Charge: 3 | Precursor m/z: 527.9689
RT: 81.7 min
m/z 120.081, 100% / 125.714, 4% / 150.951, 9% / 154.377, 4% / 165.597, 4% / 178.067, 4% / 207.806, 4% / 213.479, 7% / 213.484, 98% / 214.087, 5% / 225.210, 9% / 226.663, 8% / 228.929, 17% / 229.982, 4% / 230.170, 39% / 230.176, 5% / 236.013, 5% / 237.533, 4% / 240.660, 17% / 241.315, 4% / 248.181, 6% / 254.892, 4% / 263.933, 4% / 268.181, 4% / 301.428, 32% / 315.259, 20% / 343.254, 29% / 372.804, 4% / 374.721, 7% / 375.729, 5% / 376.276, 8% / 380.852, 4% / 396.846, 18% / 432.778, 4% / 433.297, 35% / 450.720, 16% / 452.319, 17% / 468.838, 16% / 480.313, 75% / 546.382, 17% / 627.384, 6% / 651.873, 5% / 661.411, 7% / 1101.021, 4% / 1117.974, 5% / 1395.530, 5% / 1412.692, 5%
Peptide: [TMT6plex]-LHFM[Oxidation]FDLGK[TMT6plex] (almost certain)
PTMs: a TMT 6/10/11-plex tag on the N-terminus, oxidation on M4 and a TMT 6/10/11-plex tag on K9
Chemical formula: C69[13C]8H118N14[15N]2O17S
Mass error: +3.7 ppm
Share of listed intensity explained: 52%
Bond coverage: 7 of 8
From protein: Laminin subunit alpha-1 (Lama1, P19137)
Position in protein: 2781-2789
Species: Mus musculus
Precursor neutral mass: 1580.885 Da
Stretches of unproven order: M4-F5
Marked peaks: {"376.276": "y1", "433.297": "y2", "546.382": "y3", "661.411": "y4", "343.254": "b1", "480.313": "b2", "240.660": "b2++", "627.384": "b3", "315.259": "a1", "452.319": "a2", "120.081": "imm(F)", "230.170": "whole tag"}

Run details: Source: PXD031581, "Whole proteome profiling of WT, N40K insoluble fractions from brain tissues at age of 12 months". The biological source of the sample is Mus musculus. Digested with trypsin. The fragmentation method was HCD, and the measurements were made on Q Exactive HF.